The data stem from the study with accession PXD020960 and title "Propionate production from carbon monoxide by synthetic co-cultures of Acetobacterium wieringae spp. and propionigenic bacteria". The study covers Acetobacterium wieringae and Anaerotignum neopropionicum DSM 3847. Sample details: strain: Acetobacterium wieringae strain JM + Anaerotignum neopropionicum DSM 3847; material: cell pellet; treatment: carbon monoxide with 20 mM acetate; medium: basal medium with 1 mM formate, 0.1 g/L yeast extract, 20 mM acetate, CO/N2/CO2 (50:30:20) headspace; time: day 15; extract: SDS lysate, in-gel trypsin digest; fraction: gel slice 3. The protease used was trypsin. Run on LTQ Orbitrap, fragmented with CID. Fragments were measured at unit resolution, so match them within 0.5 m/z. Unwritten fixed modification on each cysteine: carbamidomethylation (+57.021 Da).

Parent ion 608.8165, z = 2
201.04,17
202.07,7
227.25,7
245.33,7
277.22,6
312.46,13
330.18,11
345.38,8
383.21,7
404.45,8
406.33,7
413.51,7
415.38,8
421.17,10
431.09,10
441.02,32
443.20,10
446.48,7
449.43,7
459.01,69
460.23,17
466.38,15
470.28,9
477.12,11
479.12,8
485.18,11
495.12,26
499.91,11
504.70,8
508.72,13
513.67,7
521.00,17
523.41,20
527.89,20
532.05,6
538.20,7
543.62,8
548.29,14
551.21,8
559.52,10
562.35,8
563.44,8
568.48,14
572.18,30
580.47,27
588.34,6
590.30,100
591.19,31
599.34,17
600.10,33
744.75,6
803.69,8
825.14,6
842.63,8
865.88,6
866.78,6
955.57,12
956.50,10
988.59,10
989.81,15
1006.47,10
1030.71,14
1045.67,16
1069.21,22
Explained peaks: b2 +LI (227.25), y3-H2O (406.33), y5 or b5 (580.47), parent-H2O²⁺ (600.10)
Proposed peptide: LIHSEGVGYNK
Assignment confidence: low, 40%
Neutral mass: 1215.618 Da